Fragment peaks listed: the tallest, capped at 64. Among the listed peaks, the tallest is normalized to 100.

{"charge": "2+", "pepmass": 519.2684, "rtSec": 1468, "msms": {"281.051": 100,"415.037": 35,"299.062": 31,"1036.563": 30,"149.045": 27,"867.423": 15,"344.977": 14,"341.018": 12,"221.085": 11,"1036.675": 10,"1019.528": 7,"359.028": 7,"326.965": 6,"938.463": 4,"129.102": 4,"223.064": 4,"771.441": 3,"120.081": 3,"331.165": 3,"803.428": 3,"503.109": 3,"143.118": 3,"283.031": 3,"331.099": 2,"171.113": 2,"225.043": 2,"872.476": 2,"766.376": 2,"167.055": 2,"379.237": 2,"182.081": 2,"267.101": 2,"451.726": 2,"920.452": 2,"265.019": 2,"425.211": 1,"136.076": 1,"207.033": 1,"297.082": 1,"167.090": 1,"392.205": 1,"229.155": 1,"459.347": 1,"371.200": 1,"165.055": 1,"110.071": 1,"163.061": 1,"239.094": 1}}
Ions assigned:
267.10,y2
766.38,y6
867.42,y7
938.46,y8
171.11,b2
771.44,b7
872.48,b8
803.43,y7-CH4SO
425.21,y7-H2O++
920.45,y8-H2O
143.12,a2
Putative peptide: VATTRIETM[Oxidation]
Estimated confidence: highly likely, 90%
Runners-up: none
Modifications: oxidation on M9 | Molecular formula: C42H76N12O16S | Mass error: -0.0 ppm | Intensity explained: 10% | Backbone bonds with an ion: 5 of 8 | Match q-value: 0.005 | Organism: Homo sapiens

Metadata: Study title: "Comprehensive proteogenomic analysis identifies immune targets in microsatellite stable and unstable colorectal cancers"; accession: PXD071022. The origin of the sample is Homo sapiens. Experimental condition: material: primary tumor tissue (colon); clinical group: colorectal adenocarcinoma; extract: HLA class I peptides (W6/32 immunoprecipitation). Proteolytic digestion was not part of the sample preparation. Run on Orbitrap Ascend.